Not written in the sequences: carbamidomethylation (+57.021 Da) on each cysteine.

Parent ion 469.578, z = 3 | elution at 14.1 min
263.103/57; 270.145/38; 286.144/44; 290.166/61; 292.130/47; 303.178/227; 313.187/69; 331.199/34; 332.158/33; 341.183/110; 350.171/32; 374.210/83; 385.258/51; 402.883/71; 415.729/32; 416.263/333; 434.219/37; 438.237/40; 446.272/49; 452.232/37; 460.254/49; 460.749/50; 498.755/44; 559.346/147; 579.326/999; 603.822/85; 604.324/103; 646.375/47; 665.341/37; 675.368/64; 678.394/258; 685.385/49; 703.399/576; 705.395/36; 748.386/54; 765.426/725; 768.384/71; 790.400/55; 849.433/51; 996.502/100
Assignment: AEPLFTSEEQKK
Match confidence: 0.90
Calculated mass: 1405.7089 Da
Explained intensity: 12%
Bond coverage: 4 of 11
Neutral mass: 1405.712 Da
Fragment assignments:
748.386 y6
849.433 y7
996.502 y8
498.755 y8++
603.822 y10++
402.883 y10+++
385.258 y3-H2O
270.145 a3
604.324 y10++ iso1
Likely also present: SFGSPTITK [z=2] - b3 292.130, y5 559.346, y6 646.375, y7 703.399

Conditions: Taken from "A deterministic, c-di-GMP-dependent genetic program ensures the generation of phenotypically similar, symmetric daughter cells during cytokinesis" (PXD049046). The sample originates from Myxococcus xanthus. Conditions of this sample: material: cells; treatment: biotin 100 µM and cephalexin 35 µg/ml; time: 4 h; medium: 1% CTT liquid medium; extract: streptavidin enrichment of biotinylated proteins, on-bead tryptic digest. Protease used: trypsin. The peptide ions were fragmented by HCD; the mass spectrometer was Orbitrap Exploris 480.